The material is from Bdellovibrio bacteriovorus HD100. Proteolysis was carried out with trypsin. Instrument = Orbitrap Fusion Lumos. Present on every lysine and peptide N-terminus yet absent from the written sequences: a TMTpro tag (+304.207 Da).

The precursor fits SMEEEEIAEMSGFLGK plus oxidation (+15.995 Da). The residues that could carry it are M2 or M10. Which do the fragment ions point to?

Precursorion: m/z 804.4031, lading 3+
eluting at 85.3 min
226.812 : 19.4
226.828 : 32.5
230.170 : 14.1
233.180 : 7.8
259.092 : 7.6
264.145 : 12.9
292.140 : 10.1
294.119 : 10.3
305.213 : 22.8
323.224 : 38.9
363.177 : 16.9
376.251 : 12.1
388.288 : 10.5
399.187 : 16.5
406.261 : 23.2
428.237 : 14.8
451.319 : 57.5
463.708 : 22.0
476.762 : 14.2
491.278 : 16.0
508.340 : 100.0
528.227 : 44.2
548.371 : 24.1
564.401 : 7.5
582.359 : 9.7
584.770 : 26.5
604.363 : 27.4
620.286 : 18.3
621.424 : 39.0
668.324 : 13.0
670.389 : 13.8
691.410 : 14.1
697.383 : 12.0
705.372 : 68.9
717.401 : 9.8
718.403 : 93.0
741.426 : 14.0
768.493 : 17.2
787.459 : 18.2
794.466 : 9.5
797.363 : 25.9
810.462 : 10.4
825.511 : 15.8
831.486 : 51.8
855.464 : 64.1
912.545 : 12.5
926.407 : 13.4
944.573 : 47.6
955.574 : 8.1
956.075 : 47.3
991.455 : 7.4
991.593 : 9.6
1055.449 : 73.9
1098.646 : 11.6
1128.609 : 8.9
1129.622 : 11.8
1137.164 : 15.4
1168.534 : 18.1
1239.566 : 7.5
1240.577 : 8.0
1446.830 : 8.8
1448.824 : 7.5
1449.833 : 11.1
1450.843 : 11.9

It is M2, and not M10, that fits b4 at 797.363, b6 at 1055.449 and b7 at 1168.534. Position of the modification: M2. Written out: SM[Oxidation]EEEEIAEMSGFLGK.

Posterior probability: 99%
Matched peaks: 305.21 whole tag, 451.32 y1, 508.34 y2, 621.42 y3, 668.32 b3, 768.49 y4, 797.36 b4, 825.51 y5, 912.55 y6, 926.41 b5, 991.46 b6-CH4SO, 1055.45 b6, 1168.53 b7, 1239.57 b8, 1240.58 b8 iso1